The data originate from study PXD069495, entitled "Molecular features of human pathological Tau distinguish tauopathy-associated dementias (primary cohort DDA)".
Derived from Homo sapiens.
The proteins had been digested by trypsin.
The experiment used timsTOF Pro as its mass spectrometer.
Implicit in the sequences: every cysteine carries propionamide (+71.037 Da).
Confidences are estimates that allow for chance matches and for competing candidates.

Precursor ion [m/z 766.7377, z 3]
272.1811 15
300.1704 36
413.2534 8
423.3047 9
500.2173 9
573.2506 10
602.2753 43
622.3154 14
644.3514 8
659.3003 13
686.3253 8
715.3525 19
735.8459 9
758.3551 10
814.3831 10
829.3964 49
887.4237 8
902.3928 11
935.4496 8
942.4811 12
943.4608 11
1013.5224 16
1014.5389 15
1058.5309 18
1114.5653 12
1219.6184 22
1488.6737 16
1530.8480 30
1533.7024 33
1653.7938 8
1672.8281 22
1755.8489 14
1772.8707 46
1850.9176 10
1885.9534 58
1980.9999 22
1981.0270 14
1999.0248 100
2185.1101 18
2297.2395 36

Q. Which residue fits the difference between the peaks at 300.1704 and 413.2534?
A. Gap of 113.0830 observed, consistent with residue mass 113.0841 for leucine or isoleucine (L/I).

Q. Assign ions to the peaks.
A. 272.1811: a2; 300.1704: b2; 413.2534: b3; 602.2753: y5; 622.3154: y11^2; 686.3253: y12^2; 715.3525: y6; 829.3964: y7; 942.4811: y8; 943.4608: y17^2; 1013.5224: y9; 1114.5653: y10; 1653.7938: y15-18; 1755.8489: y16-17; 1772.8707: y16; 1885.9534: y17; 1981.0270: y18-18; 1999.0248: y18; 2185.1101: y19

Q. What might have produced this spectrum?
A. IWILTGDKQETAINIGHSCK
Assignment confidence: confident
Close rivals: -

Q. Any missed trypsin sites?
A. The count is 1, after K8.